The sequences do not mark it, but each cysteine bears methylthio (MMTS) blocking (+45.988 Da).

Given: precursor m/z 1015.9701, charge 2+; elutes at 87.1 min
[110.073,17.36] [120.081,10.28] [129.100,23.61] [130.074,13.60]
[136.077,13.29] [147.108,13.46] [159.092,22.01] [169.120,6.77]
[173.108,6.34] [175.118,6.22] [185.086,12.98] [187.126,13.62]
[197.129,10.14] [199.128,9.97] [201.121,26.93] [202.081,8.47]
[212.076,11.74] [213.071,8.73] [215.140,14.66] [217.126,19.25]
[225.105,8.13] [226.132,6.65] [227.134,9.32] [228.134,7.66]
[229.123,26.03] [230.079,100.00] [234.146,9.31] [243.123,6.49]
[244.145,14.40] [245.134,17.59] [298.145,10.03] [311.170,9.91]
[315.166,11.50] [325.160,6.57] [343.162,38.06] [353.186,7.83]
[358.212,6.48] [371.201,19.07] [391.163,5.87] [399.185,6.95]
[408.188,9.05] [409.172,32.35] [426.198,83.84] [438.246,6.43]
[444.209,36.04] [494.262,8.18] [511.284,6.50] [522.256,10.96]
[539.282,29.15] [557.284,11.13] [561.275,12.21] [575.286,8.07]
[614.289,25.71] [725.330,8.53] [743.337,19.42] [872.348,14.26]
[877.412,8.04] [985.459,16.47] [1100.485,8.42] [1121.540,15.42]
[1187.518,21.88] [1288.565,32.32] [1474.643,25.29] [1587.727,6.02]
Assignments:
110.073 imm H
159.092 imm W
197.129 internal LT-H2O
202.081 a2+
215.140 internal LT
228.134 internal NL
230.079 b2+
234.146 y2+
315.166 a3+
343.162 b3+
371.201 y3+
426.198 b4-H2O+
444.209 b4+
539.282 b5-H2O+
614.289 y6+
743.337 y7+
985.459 y9+
1100.485 y10+
1187.518 y11+
1288.565 y12+
1587.727 y14+
Assignment: DNLTLWTSDLEEGGEHSK
ID confidence: 0.99
Modified residues: none | Formula: C86H131N23O34 | Monoisotopic mass: 2029.9229 Da | Mass error: +1.4 ppm | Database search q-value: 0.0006 | Source protein: 14-3-3 domain-containing protein (KY290_022346, A0ABQ7V458) | Precursor neutral mass: 2029.926 Da | Order not fixed by the main ion series: D1-N2, L5-W6, L10-E11, G13-E15, S17-K18

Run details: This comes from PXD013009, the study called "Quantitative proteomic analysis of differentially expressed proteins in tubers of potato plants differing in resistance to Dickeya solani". Sample source (organism): Solanum tuberosum. The sample: material: tuber tissue. Cleaved with trypsin. The mass spectrometer was Q Exactive.